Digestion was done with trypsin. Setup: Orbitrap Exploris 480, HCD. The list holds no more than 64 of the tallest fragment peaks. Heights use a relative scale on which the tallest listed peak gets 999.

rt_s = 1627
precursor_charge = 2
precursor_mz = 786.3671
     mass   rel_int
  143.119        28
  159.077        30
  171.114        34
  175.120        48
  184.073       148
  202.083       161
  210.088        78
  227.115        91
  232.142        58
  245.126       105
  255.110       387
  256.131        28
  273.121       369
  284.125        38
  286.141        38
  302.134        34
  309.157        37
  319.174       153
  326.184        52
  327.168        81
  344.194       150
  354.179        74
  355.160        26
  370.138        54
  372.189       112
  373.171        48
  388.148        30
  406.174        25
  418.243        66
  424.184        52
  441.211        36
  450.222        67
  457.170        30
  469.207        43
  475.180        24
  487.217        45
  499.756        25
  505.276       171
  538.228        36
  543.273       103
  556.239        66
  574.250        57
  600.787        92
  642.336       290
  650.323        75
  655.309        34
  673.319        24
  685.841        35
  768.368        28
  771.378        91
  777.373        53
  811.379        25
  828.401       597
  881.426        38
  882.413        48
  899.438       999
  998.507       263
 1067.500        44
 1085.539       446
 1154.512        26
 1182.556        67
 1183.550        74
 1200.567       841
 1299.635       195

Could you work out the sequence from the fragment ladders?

The 2+ precursor at m/z 786.3671 corresponds to a neutral mass of 1570.720 Da.

From the C-terminus, the y series, with water plus one proton (19.018) as its origin:
y1 175.120: +156.102 = R
y2 232.142: +57.022 = G
y3 319.174: +87.032 = S
y4 418.243: +99.069 = V
y5 505.276: +87.033 = S
y6 642.336: +137.060 = H
y7 771.378: +129.042 = E
y8 828.401: +57.023 = G
y9 899.438: +71.037 = A
y10 998.507: +99.069 = V
y11 1085.539: +87.032 = S
y12 1200.567: +115.028 = D
y13 1299.635: +99.068 = V
Interval from the last y ion to the full peptide (MH+): 272.09 = a stretch that the mass alone does not identify

With a proton (1.007) as the starting point, the b ladder from the N-terminus reads:
b? 202.083: +201.076 = a mass that would fit N + S
b? 273.121: +71.038 = A
b? 372.189: +99.068 = V
b? 487.217: +115.028 = D
b? 574.250: +87.033 = S
b? 673.319: +99.069 = V
b? 1154.512: +481.193 = a stretch that the mass alone does not identify

From these steps alone: {201.076}AVDSVAGEHSVSGR.

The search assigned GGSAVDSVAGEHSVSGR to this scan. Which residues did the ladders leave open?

201.076: GGS, 201.075 by calculation
The whole peptide comes to 1570.734 Da, against 1570.720 measured.

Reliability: 0.90
Peak assignments:
y9 899.438
y12 1200.567
y8 828.401
y11 1085.539
b4-18 255.110
b4 273.121
y6 642.336
y10 998.507
y13 1299.635
y5 505.276
b3 202.083
y3 319.174
a5 344.194
b3-18 184.073
b5 372.189
a4 245.126
y11^2 543.273
y12^2 600.787
y7 771.378
y13^2 650.323
y12-17 1183.550
b5-18 354.179
y12-18 1182.556
y9^2 450.222
b7-18 556.239
y4 418.243
y2 232.142
b7 574.250
p-18^2 777.373
internal SAVD 373.171
y9-17 882.413
y1 175.120
b6 487.217
b6-18 469.207
internal AVD 286.141
internal VDS-18 284.125
y9-18 881.426
y14^2 685.841
internal AV 171.114
b8-18 655.309
internal VDS 302.134
internal SA 159.077
internal AV-28 143.119
b13 1154.512
y10^2 499.756
y8-17 811.379
b8 673.319